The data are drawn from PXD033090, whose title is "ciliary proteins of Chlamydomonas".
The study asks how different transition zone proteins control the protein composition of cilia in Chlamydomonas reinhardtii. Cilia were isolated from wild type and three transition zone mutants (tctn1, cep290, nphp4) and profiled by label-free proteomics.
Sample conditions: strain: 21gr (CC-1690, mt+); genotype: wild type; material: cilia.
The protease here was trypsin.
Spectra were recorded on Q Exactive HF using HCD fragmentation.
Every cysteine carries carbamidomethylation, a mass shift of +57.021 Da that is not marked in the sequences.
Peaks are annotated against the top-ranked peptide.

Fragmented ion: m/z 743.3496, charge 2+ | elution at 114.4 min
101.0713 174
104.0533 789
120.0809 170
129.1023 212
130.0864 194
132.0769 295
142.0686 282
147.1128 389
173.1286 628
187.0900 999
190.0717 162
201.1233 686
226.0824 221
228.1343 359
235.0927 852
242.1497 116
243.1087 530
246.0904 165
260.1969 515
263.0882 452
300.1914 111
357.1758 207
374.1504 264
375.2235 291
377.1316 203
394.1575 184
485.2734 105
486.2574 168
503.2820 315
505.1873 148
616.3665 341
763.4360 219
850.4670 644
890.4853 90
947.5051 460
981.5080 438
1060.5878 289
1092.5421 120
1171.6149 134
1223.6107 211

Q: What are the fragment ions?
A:
| m/z | ion |
|---|---|
| 147.1128 | y(1) |
| 260.1969 | y(2) |
| 375.2235 | y(3) |
| 503.2820 | y(4) |
| 616.3665 | y(5) |
| 763.4360 | y(6) |
| 850.4670 | y(7) |
| 981.5080 | y(8) |
| 1223.6107 | y(10) |
| 263.0882 | b(2) |
| 377.1316 | b(3) |
| 505.1873 | b(4) |
| 129.1023 | y(1)-H2O |
| 130.0864 | y(1)-NH3 |
| 485.2734 | y(4)-H2O |
| 486.2574 | y(4)-NH3 |
| 1092.5421 | y(9)-NH3 |
| 235.0927 | a(2) |
| 242.1497 | internal-LQ |
| 243.1087 | internal-NQ |
| 246.0904 | internal-MN |
| 357.1758 | internal-LQD |
| 374.1504 | internal-MNQ |
| 101.0713 | imm Q |
| 104.0533 | imm M |
| 120.0809 | imm F |

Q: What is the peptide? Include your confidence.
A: MMNQMSFLQDLK
Confidence: 0.99

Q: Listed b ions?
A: b2, b3 and b4.

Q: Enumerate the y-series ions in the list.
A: y1, y2, y3, y4, y5, y6, y7, y8 and y10.

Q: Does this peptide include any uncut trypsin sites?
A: None were missed.

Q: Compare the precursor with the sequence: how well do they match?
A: A theoretical m/z of 743.3486 puts the error at +1.4 ppm.